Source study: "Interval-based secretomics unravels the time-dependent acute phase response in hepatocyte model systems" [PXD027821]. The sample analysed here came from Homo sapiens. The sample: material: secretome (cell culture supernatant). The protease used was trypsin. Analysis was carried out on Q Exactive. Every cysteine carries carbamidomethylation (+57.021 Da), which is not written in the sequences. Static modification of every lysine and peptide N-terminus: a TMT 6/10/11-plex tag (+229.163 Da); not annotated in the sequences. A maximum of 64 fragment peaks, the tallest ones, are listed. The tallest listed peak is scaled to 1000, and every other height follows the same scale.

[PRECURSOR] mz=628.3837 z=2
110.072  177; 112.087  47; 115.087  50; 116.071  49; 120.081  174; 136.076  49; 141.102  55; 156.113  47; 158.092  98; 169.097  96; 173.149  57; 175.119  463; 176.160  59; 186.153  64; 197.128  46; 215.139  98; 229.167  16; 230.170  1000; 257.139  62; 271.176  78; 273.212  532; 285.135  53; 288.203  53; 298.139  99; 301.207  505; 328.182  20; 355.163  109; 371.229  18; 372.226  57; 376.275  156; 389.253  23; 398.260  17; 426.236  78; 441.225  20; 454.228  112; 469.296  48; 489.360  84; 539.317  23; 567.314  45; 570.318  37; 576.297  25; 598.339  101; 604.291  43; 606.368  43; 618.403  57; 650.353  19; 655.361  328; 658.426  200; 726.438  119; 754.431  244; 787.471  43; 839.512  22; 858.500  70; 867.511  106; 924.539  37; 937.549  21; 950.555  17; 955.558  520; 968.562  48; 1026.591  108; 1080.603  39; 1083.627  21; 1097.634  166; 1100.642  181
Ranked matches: {"APAEGVLTLR": "confident, 99%"}
Monoisotopic mass: 1254.7499 Da
Share of listed intensity explained: 73%
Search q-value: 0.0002
Protein match: Epidermal growth factor receptor kinase substrate 8-like protein 2 (EPS8L2, Q9H6S3)
Residues: 296-305
Precursor neutral mass: 1254.753 Da
Stretches of unproven order: none
Annotated peaks:
110.072  177 = n/a; 112.087  47 = imm(R-NH3); 115.087  50 = n/a; 116.071  49 = n/a; 120.081  174 = n/a; 136.076  49 = n/a; 141.102  55 = internal PA-CO; 156.113  47 = n/a; 158.092  98 = y1-NH3; 169.097  96 = internal PA; 173.149  57 = n/a; 175.119  463 = y1; 176.160  59 = n/a; 186.153  64 = n/a; 197.128  46 = internal LT-H2O; 215.139  98 = internal LT; 229.167  16 = n/a; 230.170  1000 = intact tag; 257.139  62 = n/a; 271.176  78 = y2-NH3; 273.212  532 = a1; 285.135  53 = n/a; 288.203  53 = y2; 298.139  99 = internal PAE; 301.207  505 = b1; 328.182  20 = n/a; 355.163  109 = internal PAEG; 371.229  18 = internal GVLT; 372.226  57 = y3-NH3; 376.275  156 = n/a; 389.253  23 = y3; 398.260  17 = b2; 426.236  78 = n/a; 441.225  20 = n/a; 454.228  112 = internal PAEGV; 469.296  48 = b3; 489.360  84 = n/a; 539.317  23 = n/a; 567.314  45 = internal PAEGVL; 570.318  37 = n/a; 576.297  25 = n/a; 598.339  101 = b4; 604.291  43 = n/a; 606.368  43 = n/a; 618.403  57 = n/a; 650.353  19 = n/a; 655.361  328 = b5; 658.426  200 = y6; 726.438  119 = a6; 754.431  244 = b6; 787.471  43 = y7; 839.512  22 = n/a; 858.500  70 = y8; 867.511  106 = b7; 924.539  37 = n/a; 937.549  21 = y9-H2O; 950.555  17 = b8-H2O; 955.558  520 = y9; 968.562  48 = b8; 1026.591  108 = n/a; 1080.603  39 = n/a; 1083.627  21 = n/a; 1097.634  166 = n/a; 1100.642  181 = n/a